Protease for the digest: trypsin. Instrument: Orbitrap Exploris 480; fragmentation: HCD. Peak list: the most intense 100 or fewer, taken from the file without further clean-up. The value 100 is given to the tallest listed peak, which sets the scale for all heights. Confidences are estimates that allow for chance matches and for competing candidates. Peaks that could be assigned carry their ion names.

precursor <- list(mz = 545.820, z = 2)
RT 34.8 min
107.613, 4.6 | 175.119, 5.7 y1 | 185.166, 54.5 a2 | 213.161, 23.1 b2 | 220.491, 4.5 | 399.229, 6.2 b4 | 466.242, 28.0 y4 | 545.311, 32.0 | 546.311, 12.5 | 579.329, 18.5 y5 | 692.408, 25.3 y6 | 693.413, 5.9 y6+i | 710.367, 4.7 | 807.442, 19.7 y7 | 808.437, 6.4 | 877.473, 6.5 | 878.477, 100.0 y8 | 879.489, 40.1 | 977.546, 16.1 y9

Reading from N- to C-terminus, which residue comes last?
That is arginine (R).

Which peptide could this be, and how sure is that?
IVADLLGFSR
Match confidence: 99%